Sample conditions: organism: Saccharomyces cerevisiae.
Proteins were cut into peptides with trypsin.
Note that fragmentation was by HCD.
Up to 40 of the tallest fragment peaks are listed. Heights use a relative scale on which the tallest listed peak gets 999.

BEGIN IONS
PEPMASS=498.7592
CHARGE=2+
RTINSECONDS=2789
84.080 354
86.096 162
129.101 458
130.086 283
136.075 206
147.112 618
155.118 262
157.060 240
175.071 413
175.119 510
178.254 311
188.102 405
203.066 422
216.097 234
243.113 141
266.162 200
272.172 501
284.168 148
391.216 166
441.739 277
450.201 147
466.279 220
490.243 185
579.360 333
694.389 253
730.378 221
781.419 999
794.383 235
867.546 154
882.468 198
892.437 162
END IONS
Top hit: NTSDLYKR - 0.99
Modified residues: none
Formula: C42H69N13O15
Theoretical neutral mass: 995.5036 Da
Mass error: +0.2 ppm
Bonds covered: 6 of 7
Stretches of unproven order: Y6-K7
Fragment annotation: 84.080 (immonium K-17) | 86.096 (immonium L/I) | 136.075 (immonium Y) | 175.071 (SD-28 internal) | 175.119 (y1) | 188.102 (a2) | 203.066 (SD internal) | 216.097 (b2) | 391.216 (y6(2+)) | 441.739 (y7(2+)) | 466.279 (y3) | 490.243 (precursor-17(2+)) | 579.360 (y4) | 694.389 (y5) | 781.419 (y6) | 882.468 (y7)